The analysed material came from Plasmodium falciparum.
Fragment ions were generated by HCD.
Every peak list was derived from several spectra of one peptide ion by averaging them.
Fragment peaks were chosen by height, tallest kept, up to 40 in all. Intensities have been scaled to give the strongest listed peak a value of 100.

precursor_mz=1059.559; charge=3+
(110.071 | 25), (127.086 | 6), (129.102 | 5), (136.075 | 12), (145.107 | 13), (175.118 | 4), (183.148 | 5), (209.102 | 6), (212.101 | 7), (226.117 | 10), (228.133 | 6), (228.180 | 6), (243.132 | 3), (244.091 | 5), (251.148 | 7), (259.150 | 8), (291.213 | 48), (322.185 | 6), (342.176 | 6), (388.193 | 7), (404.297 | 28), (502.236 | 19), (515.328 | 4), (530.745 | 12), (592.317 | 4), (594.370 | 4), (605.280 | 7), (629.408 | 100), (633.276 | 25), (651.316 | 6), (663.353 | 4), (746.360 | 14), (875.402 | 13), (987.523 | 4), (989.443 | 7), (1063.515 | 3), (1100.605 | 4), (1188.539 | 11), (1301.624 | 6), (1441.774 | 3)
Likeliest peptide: (+144.10)-NENMLENAQLIAHLNNIIENDPQLK(+144.10), 99%
Formula: C131[13C]6H226N38[15N]2O44S; Monoisotopic mass: 3175.6539 Da; From protein: Hsp70-Hsp90 organising protein (HOP, Q8ILC1)
Assigned peaks: y4 at 629.408, y1 at 291.213, y2 at 404.297, imm(H) at 110.071, b4 at 633.276, b3 at 502.236, b5 at 746.360, cleaved tag at 145.107, b6 at 875.402, b9 at 1188.539, internal PQ at 226.117, b1 at 259.150, internal HL at 251.148, b7 at 989.443, a4 at 605.280, b2 at 388.193, internal LNN at 342.176, b10 at 1301.624, internal AH at 209.102, internal IAH at 322.185, internal LN at 228.133, internal EN at 244.091, y7 at 987.523, y8 at 1100.605, y3-NH3 at 515.328, internal LE at 243.132, y11 at 1441.774